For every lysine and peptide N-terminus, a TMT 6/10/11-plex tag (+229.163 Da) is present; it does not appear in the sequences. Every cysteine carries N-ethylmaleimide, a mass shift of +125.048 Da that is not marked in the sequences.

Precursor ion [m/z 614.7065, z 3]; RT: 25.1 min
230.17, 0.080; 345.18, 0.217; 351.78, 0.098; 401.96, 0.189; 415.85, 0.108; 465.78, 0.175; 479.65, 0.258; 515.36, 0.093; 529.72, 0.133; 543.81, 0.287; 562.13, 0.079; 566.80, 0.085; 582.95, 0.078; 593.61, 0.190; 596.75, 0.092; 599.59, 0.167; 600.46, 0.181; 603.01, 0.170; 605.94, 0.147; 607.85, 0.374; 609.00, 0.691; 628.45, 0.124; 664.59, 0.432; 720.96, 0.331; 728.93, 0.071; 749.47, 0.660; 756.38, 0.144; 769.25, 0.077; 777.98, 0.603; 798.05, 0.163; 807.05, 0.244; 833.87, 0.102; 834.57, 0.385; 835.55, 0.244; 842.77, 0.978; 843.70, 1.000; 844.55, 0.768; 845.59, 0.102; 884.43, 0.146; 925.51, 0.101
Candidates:
* DKQQQQLLNLR	99%
Modified residues: only the fixed ones; Calculated monoisotopic mass: 1841.0889 Da; Explained intensity: 49%; Order not fixed by the main ion series: none
Matched peaks: y3 at 401.96; y4 at 515.36; y5 at 628.45; y6 at 756.38; y7 at 884.43; y10²⁺ at 749.47; b1 at 345.18; b2²⁺ at 351.78; b3²⁺ at 415.85; b4²⁺ at 479.65; b5²⁺ at 543.81; b6²⁺ at 607.85; b7²⁺ at 664.59; b8²⁺ at 720.96; b9²⁺ at 777.98; b10²⁺ at 834.57; precursor-H2O³⁺ at 609.00

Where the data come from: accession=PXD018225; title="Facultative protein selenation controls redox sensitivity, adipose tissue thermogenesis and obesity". The specimen is from Mus musculus. The proteins were cleaved with trypsin. Fragment spectra were generated by CID and measured on LTQ Orbitrap Velos. MS2 resolution: low (0.5 m/z tolerance).